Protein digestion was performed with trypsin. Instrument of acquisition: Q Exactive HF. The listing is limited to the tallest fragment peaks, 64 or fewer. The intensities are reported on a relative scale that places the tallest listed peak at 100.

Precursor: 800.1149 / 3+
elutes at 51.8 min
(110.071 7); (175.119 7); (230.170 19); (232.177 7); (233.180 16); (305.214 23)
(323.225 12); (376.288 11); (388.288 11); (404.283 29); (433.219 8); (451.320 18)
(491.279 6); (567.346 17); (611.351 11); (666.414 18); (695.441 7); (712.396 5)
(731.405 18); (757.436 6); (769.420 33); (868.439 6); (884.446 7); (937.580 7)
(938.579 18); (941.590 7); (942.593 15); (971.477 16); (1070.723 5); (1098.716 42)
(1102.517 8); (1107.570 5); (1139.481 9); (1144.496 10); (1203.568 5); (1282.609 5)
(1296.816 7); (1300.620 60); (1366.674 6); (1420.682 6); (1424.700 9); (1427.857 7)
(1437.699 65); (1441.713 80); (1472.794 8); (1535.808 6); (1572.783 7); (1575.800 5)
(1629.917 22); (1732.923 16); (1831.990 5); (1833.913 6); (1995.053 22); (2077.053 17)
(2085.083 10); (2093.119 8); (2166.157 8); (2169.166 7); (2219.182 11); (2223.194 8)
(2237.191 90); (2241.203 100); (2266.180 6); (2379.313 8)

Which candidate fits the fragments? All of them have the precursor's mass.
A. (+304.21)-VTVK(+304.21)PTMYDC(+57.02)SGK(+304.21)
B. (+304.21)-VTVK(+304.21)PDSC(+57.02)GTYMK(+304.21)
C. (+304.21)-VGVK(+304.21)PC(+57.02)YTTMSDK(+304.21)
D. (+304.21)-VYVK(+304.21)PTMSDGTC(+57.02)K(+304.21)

Candidate D, (+304.21)-VYVK(+304.21)PTMSDGTC(+57.02)K(+304.21).

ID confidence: secure
Fragment ions: {"y(1)": 451.320, "y(2)": 611.351, "y(3)": 712.396, "y(4)": 769.420, "y(5)": 884.446, "y(6)": 971.477, "y(7)": 1102.517, "y(8)": 1203.568, "y(9)": 1300.620, "y(10)": 1732.923, "y(11)": 1831.990, "y(12)": 1995.053, "b(1)": 404.283, "b(2)": 567.346, "b(3)": 666.414, "b(4)": 1098.716, "b(6)": 1296.816, "b(7)": 1427.857, "b(9)": 1629.917, "y(9)-H2O": 1282.609, "a(1)": 376.288, "a(4)": 1070.723, "int(YVK(+304.21))": 695.441, "cleaved tag": 305.214}